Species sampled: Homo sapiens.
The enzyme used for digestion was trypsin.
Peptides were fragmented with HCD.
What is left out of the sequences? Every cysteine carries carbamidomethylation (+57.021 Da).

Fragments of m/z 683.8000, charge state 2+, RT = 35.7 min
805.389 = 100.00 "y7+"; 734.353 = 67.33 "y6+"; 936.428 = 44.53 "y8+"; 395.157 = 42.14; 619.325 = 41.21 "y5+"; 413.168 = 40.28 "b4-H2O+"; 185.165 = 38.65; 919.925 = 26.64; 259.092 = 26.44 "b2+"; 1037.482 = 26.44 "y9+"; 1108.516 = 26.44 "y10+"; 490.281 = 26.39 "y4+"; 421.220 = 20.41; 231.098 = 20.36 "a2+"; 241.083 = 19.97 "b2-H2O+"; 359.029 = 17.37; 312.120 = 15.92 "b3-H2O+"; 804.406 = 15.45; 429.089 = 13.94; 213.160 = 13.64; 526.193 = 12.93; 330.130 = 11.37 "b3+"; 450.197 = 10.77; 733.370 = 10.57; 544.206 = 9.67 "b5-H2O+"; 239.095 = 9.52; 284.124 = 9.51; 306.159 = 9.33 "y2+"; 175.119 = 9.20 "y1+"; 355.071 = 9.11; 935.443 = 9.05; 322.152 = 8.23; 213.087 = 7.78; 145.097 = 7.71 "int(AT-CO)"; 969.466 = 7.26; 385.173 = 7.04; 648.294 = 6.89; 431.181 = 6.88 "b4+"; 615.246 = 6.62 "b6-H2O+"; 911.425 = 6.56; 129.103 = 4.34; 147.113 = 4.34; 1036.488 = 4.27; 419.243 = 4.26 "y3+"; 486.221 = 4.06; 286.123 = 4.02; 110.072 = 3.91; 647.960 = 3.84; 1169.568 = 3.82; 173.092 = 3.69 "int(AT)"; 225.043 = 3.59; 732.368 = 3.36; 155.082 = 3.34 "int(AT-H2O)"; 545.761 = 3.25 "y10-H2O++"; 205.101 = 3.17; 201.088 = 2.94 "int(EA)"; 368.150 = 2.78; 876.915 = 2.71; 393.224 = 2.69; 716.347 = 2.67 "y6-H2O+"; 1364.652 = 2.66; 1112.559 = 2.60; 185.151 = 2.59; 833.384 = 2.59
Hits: {"EEATMAN[+0.9840]EALMR": "highly likely"}
Mods: deamidation on N7; Elemental formula: C54H91N15O22S2; Monoisotopic mass: 1365.5905 Da; Precursor mass error: -3.7 ppm; Explained intensity: 60%; Cleavages seen: 10 of 11; Protein: Merlin (NF2, P35240); Protein positions: 365-376; Species: Homo sapiens; Measured neutral mass: 1365.585 Da; Residues whose order the peaks leave open: none